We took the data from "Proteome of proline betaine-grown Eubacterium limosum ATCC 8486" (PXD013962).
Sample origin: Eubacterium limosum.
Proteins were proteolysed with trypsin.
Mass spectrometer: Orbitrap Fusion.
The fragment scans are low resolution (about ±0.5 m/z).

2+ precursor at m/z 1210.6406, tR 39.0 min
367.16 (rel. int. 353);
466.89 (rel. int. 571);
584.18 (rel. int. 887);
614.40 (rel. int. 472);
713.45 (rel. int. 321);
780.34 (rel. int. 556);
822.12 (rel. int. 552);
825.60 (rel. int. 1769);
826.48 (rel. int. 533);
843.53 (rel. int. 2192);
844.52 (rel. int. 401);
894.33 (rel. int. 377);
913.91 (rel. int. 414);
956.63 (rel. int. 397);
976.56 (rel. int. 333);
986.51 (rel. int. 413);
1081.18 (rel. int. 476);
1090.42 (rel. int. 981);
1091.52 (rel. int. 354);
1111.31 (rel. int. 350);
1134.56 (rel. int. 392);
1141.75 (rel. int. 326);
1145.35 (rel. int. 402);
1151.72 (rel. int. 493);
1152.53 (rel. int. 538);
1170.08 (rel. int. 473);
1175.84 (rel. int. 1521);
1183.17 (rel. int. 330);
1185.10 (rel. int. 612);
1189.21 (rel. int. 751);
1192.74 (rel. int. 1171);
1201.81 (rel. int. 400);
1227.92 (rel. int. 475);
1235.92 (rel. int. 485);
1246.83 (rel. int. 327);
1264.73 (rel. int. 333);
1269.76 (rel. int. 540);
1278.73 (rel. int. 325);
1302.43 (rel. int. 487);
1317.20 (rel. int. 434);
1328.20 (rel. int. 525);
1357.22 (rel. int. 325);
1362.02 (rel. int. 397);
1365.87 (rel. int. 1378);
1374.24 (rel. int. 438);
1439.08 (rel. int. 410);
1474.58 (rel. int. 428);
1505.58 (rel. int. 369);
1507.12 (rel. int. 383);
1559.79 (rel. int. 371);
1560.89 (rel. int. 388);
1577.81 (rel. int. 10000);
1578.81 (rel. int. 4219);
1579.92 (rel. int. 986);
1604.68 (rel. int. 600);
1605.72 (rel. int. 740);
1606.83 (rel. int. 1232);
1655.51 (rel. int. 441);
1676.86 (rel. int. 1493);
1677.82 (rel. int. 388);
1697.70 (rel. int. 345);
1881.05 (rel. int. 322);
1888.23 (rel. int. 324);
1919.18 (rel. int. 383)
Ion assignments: 780.34: y6; 825.60: b9-H2O; 843.53: b9; 844.52: b9 iso1; 976.56: y18++; 1090.42: y21++; 1134.56: y10-NH3; 1151.72: y10; 1201.81: p-H2O++; 1246.83: y11-H2O; 1264.73: y11; 1269.76: b13; 1365.87: y12; 1559.79: y14-H2O; 1560.89: y14-NH3; 1577.81: y14; 1578.81: y14 iso1; 1676.86: y15; 1677.82: y15 iso1; 1881.05: y17; 1919.18: b19
Call: IQGIGAGFVPDTLNTGVYDEIIK - 0.90
Formula: C110H174N26O35 | Calculated mass: 2419.2635 Da | Error: +1.3 ppm | Intensity explained: 55% | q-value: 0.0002 | Measured neutral mass: 2419.267 Da